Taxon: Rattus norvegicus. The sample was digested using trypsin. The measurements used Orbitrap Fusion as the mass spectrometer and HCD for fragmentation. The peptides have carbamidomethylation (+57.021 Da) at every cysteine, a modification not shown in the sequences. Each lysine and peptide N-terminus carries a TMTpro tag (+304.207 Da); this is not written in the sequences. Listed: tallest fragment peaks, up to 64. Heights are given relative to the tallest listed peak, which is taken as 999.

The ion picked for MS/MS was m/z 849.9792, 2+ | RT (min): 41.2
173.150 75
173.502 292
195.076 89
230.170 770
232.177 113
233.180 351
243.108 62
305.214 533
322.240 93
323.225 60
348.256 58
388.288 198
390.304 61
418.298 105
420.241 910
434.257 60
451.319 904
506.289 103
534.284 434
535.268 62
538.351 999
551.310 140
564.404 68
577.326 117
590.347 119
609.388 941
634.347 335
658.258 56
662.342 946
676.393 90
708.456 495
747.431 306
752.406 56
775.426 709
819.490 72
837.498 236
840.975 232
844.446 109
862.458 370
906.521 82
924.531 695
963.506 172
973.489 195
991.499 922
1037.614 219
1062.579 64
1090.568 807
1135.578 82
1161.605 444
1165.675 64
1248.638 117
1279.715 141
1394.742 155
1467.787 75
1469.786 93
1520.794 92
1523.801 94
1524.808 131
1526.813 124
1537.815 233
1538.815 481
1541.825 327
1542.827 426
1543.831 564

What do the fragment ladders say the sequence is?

The 2+ precursor ion, m/z 849.9792, has neutral mass 1697.944 Da.

y series (read from the C-terminus; start 19.018, water plus a proton):
y1 451.319: +432.301 = K(+304.21)
y2 538.351: +87.032 = S
y3 609.388: +71.037 = A
y4 708.456: +99.068 = V
y5 837.498: +129.042 = E
y6 924.531: +87.033 = S
y7 1037.614: +113.083 = L/I
y8 1165.675: +128.061 = Q
y9 1279.715: +114.040 = N
The whole peptide (MH+) lies 419.24 above the last y ion, matching D with the terminal +304.21

Reading from the N-terminal end, the b series starts at a proton (1.007):
b1 420.241: +419.234 = D with the terminal +304.21
b2 534.284: +114.043 = N
b3 662.342: +128.058 = Q
b4 775.426: +113.084 = L/I
b5 862.458: +87.032 = S
b6 991.499: +129.041 = E
b7 1090.568: +99.069 = V
b8 1161.605: +71.037 = A
b9 1248.638: +87.033 = S
Last b ion to MH+ minus water: 432.30 = K(+304.21)

Calculated mass 1697.945 Da; matched peptide DNQLSEVASK. Telling L from I takes more than these masses.

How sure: 99%
Peak assignments:
| m/z | ion |
|---|---|
| 538.351 | y2 |
| 662.342 | b3 |
| 609.388 | y3 |
| 991.499 | b6 |
| 420.241 | b1 |
| 451.319 | y1 |
| 1090.568 | b7 |
| 775.426 | b4 |
| 924.531 | y6 |
| 305.214 | cleaved tag |
| 708.456 | y4 |
| 1161.605 | b8 |
| 534.284 | b2 |
| 862.458 | b5 |
| 634.347 | a3 |
| 747.431 | a4 |
| 837.498 | y5 |
| 840.975 | prec-H2O++ |
| 1037.614 | y7 |
| 973.489 | b6-H2O |
| 963.506 | a6 |
| 1279.715 | y9 |
| 1248.638 | b9 |
| 844.446 | b5-H2O |
| 506.289 | a2 |
| 906.521 | y6-H2O |
| 819.490 | y5-H2O |
| 1165.675 | y8 |
| 1062.579 | a7 |
| 243.108 | internal-NQ |